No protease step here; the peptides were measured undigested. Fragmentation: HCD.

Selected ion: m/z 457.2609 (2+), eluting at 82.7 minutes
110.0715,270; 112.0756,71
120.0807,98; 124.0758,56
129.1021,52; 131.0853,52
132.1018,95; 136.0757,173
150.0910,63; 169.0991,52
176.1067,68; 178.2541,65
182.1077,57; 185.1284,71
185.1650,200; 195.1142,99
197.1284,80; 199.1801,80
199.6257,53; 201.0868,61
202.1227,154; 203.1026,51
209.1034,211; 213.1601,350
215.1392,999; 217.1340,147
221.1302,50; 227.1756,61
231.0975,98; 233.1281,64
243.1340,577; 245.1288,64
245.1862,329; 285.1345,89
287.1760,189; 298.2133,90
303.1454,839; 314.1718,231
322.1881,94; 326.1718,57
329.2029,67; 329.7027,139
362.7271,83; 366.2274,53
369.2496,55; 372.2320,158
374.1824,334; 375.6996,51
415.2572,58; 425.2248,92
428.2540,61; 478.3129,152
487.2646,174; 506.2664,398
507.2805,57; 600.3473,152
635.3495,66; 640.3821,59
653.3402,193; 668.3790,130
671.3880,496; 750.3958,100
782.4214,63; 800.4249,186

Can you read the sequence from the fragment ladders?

From precursor m/z 457.2609 and charge 2+, the neutral mass comes to 912.507 Da.

y series | from C-terminus | start H2O + H+ (19.018):
y2 303.1454: +284.1276 = a gap (could be F + H, in either order)
y3 374.1824: +71.0370 = A
y4 487.2646: +113.0822 = L/I
y5 600.3473: +113.0827 = L/I
y6 671.3880: +71.0407 = A
y7 800.4249: +129.0369 = E
MH+ - last y ion: 113.09 = L/I

With a proton (1.007) as the starting point, the b ladder from the N-terminus reads:
b2 243.1340: +242.1267 = a gap (could be E + L/I, or K + N, in either order)
b3 314.1718: +71.0378 = A

Together the steps give LEALLA[284.1276], with each open stretch written as its mass. Any L could be I.

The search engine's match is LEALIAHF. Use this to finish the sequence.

284.1276: HF, 284.127 by calculation
The whole peptide comes to 912.507 Da, against 912.507 measured.

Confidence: fairly confident, 95%
Peak assignments: {"imm H": 110.07, "imm F": 120.08, "int AL": 185.13, "int LI-CO": 199.18, "int EA": 201.09, "int AH": 209.10, "a2": 215.14, "int LI": 227.18, "b2": 243.13, "y2-H2O": 285.13, "int ALI": 298.21, "y2": 303.15, "b3": 314.17, "int IAH": 322.19, "int ALIA": 369.25, "y3": 374.18, "y4": 487.26, "y5": 600.35, "y6": 671.39, "y7-H2O": 782.42, "y7": 800.42}